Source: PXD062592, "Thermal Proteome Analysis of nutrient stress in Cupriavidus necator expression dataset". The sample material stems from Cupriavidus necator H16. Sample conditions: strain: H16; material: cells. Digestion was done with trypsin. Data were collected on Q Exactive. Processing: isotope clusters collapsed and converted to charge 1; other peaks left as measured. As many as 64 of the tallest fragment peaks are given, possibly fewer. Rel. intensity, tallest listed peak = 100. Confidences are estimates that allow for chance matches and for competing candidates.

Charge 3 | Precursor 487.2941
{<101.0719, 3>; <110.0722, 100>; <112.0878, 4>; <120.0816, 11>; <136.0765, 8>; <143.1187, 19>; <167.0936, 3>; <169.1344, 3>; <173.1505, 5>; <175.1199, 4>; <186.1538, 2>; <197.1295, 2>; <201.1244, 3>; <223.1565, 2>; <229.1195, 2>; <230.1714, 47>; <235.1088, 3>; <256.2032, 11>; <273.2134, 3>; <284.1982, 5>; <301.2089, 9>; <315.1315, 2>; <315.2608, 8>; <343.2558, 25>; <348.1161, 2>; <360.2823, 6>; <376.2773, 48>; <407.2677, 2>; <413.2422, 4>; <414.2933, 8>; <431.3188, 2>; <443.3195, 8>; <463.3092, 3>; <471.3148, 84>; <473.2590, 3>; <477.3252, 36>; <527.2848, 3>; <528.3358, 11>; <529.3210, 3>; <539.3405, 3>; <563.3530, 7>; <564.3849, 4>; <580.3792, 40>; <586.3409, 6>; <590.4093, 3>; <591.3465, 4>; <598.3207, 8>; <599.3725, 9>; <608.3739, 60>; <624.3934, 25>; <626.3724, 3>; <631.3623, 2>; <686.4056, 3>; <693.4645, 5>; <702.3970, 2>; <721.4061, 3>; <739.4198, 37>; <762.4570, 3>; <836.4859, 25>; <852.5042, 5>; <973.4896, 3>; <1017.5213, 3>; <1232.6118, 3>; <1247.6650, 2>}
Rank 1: [+229.1629]-LQHIDFTK[+229.1629] 0.99
Modifications: a TMT 6/10/11-plex tag on the N-terminus and a TMT 6/10/11-plex tag on K8
Elemental formula: C62[13C]8H112N14[15N]2O17
Bond coverage: 7 of 7
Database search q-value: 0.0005
Protein: Glutathione S-transferase (H16_A1648, Q0KB41)
Location: 29-36
Protein's organism: Cupriavidus necator
Precursor neutral mass: 1458.860 Da
Stretches of unproven order: none
Matched peaks: 376.2773 is y1+, 477.3252 is y2+, 624.3934 is y3+, 739.4198 is y4+, 852.5042 is y5+, 343.2558 is b1+, 471.3148 is b2+, 608.3739 is b3+, 836.4859 is b5+, 721.4061 is y4-H2O+, 591.3465 is b3-NH3+, 315.2608 is a1+, 443.3195 is a2+, 580.3792 is a3+, 201.1244 is int. ID-CO, 229.1195 is int. ID, 101.0719 is Q immonium, 110.0722 is H immonium, 120.0816 is F immonium, 230.1714 is cleaved tag